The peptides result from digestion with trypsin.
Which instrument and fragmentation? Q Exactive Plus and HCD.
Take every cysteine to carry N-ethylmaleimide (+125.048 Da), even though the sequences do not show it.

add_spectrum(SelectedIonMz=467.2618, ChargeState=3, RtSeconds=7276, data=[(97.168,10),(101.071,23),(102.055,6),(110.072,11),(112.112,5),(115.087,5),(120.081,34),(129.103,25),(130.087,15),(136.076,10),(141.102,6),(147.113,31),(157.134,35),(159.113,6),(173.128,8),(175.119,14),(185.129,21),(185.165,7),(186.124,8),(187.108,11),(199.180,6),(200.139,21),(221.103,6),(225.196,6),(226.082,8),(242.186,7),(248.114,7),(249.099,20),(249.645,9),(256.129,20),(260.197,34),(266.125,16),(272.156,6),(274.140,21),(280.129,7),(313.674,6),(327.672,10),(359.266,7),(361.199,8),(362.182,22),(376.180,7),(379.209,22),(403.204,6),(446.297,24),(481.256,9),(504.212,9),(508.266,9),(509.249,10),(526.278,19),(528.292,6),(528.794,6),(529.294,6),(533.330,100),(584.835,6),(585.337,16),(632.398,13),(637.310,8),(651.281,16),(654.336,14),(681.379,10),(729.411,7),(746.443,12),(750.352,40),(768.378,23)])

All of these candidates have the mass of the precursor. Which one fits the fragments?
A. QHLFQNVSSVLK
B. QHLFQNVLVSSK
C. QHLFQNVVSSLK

A; QHLFQNVSSVLK. Ion types: b and y; matched: 13 for A, 10 for B and 11 for C.

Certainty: 99%
Assigned peaks: {"533.330": "y5", "260.197": "y2", "120.081": "imm(F)", "147.113": "y1", "129.103": "y1-H2O", "446.297": "y4", "101.071": "a1", "768.378": "b6", "362.182": "b3-NH3", "379.209": "b3", "274.140": "int VSS", "256.129": "int VSS-H2O", "249.099": "b2-NH3", "526.278": "b4", "266.125": "b2", "130.087": "y1-NH3", "654.336": "b5", "632.398": "y6", "746.443": "y7", "110.072": "imm(H)", "187.108": "int VS", "327.672": "b5²⁺", "509.249": "b4-NH3", "508.266": "b4-H2O", "361.199": "b3-H2O", "637.310": "b5-NH3", "359.266": "y3", "376.180": "b6-NH3²⁺", "242.186": "y2-H2O", "248.114": "b2-H2O", "729.411": "y7-NH3", "159.113": "int VS-CO"}